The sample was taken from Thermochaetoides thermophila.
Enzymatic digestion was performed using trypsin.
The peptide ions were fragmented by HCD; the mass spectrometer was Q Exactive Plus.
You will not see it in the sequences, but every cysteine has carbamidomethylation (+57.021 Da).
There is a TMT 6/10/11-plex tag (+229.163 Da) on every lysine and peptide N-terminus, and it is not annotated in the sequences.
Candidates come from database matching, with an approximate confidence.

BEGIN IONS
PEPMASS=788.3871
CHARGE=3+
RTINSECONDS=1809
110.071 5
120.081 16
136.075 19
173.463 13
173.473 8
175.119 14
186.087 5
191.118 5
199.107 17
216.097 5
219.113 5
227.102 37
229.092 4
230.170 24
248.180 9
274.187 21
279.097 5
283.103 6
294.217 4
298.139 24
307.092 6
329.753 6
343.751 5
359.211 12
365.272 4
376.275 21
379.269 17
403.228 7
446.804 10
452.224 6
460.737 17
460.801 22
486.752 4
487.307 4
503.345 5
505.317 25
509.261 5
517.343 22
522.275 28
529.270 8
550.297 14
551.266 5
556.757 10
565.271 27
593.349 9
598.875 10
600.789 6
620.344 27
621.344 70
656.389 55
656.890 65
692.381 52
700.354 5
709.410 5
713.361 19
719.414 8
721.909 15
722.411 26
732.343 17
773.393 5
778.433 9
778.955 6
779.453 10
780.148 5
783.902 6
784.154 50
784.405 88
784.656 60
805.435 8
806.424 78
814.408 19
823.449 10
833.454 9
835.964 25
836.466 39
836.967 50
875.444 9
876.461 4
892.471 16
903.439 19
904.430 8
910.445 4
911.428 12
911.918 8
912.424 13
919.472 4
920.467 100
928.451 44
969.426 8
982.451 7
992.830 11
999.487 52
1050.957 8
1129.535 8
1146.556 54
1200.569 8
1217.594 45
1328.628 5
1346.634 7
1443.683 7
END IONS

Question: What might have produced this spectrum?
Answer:
  EYVANNPEAFANTYFEVR - 99%

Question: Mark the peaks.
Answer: 120.081 Imm-F, 136.075 Imm-Y, 175.119 y1, 186.087 internal AN, 191.118 internal AF-CO, 199.107 internal PE-CO, 216.097 internal NT, 219.113 internal AF, 227.102 internal PE, 229.092 internal NN, 230.170 cleaved tag, 274.187 y2, 298.139 internal PEA, 359.211 b1, 403.228 y3, 522.275 b2, 550.297 y4, 565.271 y9-NH3++, 593.349 a3, 600.789 y10-NH3++, 621.344 b3, 692.381 b4, 713.361 y5, 778.433 a5, 806.424 b5, 814.408 y6, 892.471 a6, 903.439 b6-NH3, 910.445 y7-H2O, 911.428 y7-NH3, 912.424 y7-NH3 isotope, 920.467 b6, 928.451 y7, 999.487 y8, 1129.535 b8-NH3, 1146.556 b8, 1200.569 b9-NH3, 1217.594 b9, 1328.628 y11-H2O, 1346.634 y11, 1443.683 y12

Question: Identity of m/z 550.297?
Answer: The peak at m/z 550.297 is assigned to y4, which represents the last 4 residues (FEVR), charge 1+.

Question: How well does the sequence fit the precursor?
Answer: Expected m/z 788.3884; deviation -1.6 ppm.